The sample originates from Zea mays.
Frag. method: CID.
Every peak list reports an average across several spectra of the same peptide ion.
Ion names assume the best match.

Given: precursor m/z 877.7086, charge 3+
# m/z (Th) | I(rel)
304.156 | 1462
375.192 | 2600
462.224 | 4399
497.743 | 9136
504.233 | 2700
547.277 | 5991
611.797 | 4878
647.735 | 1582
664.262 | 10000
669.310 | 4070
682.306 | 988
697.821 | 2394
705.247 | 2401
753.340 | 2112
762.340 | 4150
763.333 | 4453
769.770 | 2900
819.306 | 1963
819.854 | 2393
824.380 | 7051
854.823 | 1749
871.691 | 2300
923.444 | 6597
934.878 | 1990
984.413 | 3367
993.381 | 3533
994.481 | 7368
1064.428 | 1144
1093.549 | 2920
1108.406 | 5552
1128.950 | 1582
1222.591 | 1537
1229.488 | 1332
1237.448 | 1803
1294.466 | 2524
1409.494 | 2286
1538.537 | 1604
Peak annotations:
y2 +ER: 304.156
y3 +A: 375.192
y4 +E: 504.233
y5 +C[+57.0215]: 664.262
y6 +V: 763.333
y8 +DD: 993.381
y9 +D: 1108.406
y10 +E: 1237.448
y11 +G: 1294.466
y11^2: 647.735
y12 +D: 1409.494
y12^2: 705.247
y13 +E: 1538.537
y13^2: 769.770
y14^2 +V: 819.306
y15^2 +A: 854.823
b6: 682.306
b7 +A: 753.340
b8 +A: 824.380
b9 +V: 923.444
b9^2: 462.224
b10 +A: 994.481
b10^2: 497.743
b11 +V: 1093.549
b11^2: 547.277
b12 +E: 1222.591
b12^2: 611.797
b13^2 +D: 669.310
b14^2 +G: 697.821
b15^2 +E: 762.340
b16^2 +D: 819.854
b18^2 +DD: 934.878
b19^2 +V: 984.413
b20^2 +C[+57.0215]: 1064.428
b21^2 +E: 1128.950
precursor-H2O^3: 871.691
Proposed peptide: SPRPEDAAVAVEDGEDDDVC[+57.0215]EAER
Confidence: 99%
Competing matches: n/a
Elemental formula: C104H163N31O47S; Monoisotopic mass: 2630.1038 Da; Intensity explained: 99%; Residues the ladder does not order: S1-D6, E23-R24